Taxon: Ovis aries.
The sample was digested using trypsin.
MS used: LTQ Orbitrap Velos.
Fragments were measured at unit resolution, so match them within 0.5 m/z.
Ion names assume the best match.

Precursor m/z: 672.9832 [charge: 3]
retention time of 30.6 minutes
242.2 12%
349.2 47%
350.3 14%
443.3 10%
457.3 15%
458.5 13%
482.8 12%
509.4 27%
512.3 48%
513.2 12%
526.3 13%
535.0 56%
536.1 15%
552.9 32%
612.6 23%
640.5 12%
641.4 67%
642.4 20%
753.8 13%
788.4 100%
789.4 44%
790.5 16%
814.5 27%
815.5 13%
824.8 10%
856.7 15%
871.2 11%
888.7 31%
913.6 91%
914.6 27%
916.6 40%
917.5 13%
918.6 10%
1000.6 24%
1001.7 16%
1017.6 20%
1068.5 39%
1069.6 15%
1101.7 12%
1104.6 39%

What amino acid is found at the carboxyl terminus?
Arginine, R.

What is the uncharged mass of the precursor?
Mass (neutral) 2015.928 Da, computed as (m/z − 1.00728) × 3.

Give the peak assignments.
349.2  y(2) +C(+57.02)R(+14.02)
512.3  y(3) +Y
641.4  y(4) +E
788.4  y(5) +M(+15.99)
916.6  y(6) +Q
1017.6  y(7) +T
509.4  y(7)^2
1104.6  y(8) +S
552.9  y(8)^2
824.8  y(13)^2
888.7  y(14)^2 +K
612.6  b(5)
814.5  b(7) +SD
913.6  b(8) +V
457.3  b(8)^2
1000.6  b(9) +S
1101.7  b(10) +T
753.8  b(13)^2 +QM(+15.99)E
242.2  b(2) or b(4)^2
513.2  y(3)+i
642.4  y(4)+i
789.4  y(5)+i
815.5  b(7)+i
914.6  b(8)+i
917.5  y(6)+i
1001.7  b(9)+i

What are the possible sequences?
IQKLESDVSTQM(+15.99)EYC(+57.02)R(+14.02) - fairly high

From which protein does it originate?
Fibrinogen beta chain (JEQ12_007054, A0A836CUX2), residues 212 to 227 (other genes whose proteins hold it: 1).

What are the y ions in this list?
y2, y3, y4, y5, y6, y7, y8, y13 and y14.

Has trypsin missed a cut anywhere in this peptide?
1 skipped, after K3.